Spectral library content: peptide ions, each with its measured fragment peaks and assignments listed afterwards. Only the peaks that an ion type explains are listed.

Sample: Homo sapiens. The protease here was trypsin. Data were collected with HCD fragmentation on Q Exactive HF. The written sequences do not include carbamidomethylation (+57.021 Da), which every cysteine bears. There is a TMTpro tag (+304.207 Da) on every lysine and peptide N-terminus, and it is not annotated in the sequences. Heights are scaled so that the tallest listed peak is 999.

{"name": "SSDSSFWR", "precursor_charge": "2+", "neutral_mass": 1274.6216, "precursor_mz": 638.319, "mz_values": [120.081, 158.093, 159.092, 175.119, 305.215, 344.172, 594.307, 682.332, 750.360, 768.371, 887.445, 897.432, 915.441], "intensity_values": [245, 106, 433, 557, 237, 207, 281, 999, 100, 248, 121, 80, 217], "assignment": ["F immonium", "y(1)-NH3", "W immonium", "y(1)", "intact tag", "y(2)-NH3", "b(3)", "y(5)", "b(5)-H2O", "b(5)", "a(6)", "b(6)-H2O", "b(6)"]}
Confidence: high

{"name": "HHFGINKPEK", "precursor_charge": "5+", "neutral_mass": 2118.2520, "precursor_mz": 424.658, "mz_values": [110.072, 120.081, 199.108, 227.103, 290.170, 305.215, 330.206, 339.212, 363.704, 392.215, 414.278, 442.274, 448.757, 451.320, 481.622, 505.779, 547.354, 562.353, 579.332, 580.366, 677.417, 717.460], "intensity_values": [766, 211, 136, 98, 365, 999, 103, 235, 229, 594, 115, 595, 159, 550, 139, 239, 61, 264, 173, 333, 138, 77], "assignment": ["H immonium", "F immonium", "int(PE-CO)", "int(PE)", "b(2)++", "intact tag", "y(3)-H2O++", "y(3)++", "b(3)++", "b(4)++", "a(1)", "b(1)", "b(5)++", "y(1)", "b(7)+++", "b(6)++", "int(NK)", "y(2)-H2O", "b(2)", "y(2)", "y(3)", "int(GINK)"]}
Confidence: high

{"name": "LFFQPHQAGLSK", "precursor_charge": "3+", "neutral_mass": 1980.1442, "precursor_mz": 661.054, "mz_values": [101.071, 110.072, 120.081, 207.124, 235.119, 266.124, 276.134, 305.214, 363.177, 390.303, 418.298, 451.320, 537.375, 537.805, 538.351, 565.367, 601.836, 651.434, 665.866, 684.441, 708.459, 712.436, 779.495, 812.498, 840.494, 890.530, 907.553, 1044.619, 1141.663], "intensity_values": [179, 309, 499, 549, 456, 87, 78, 186, 196, 126, 450, 242, 63, 122, 404, 810, 67, 109, 51, 116, 388, 620, 524, 153, 999, 143, 162, 62, 75], "assignment": ["Q immonium", "H immonium", "F immonium", "int(PH-CO)", "int(PH)", "int(HQ)", "int(FQ)", "intact tag", "int(QPH)", "a(1)", "b(1)", "y(1)", "a(2)", "b(6)++", "y(2)", "b(2)", "b(7)++", "y(3)", "b(9)++", "a(3)", "y(4)", "b(3)", "y(5)", "a(4)", "b(4)", "y(6)-NH3", "y(6)", "y(7)", "y(8)"]}
Confidence: high